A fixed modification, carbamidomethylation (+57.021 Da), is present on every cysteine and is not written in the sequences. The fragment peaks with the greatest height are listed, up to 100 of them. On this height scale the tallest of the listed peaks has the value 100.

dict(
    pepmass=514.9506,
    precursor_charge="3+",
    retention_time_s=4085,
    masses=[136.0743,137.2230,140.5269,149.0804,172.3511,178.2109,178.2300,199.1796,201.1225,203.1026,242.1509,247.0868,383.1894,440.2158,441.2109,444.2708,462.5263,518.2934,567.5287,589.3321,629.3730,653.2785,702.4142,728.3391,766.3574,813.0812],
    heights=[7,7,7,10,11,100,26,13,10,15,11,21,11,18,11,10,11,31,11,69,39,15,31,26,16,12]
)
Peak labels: y3 +K[+114.0429]EK at 518.2934, y4 +A at 589.3321, y5 +L at 702.4142, b2 +IQ at 242.1509, b6 at 728.3391
First choice: IQELEDLLAK[+114.0429]EK
Reliability: favoured, 70%
Alternative assignments: IQELEDLLAKEK[+114.0429] (outside chance, 20%)
The fragments leave the site open.
Organism: Homo sapiens
Precursor neutral mass: 1541.830 Da

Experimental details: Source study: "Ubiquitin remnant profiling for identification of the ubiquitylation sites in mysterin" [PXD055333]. The material is from Homo sapiens. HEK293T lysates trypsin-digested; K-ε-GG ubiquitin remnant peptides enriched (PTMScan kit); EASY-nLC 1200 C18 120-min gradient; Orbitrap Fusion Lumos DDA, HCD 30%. Sample details: strain: HEK293T; material: cells; genotype: mysterin RING finger and RZ finger mutant (H4014N/H4509A) overexpression; extract: K-ε-GG ubiquitin remnant peptide enrichment. The proteins were cleaved with trypsin. MS instrument: Orbitrap Fusion Lumos | fragmentation: HCD.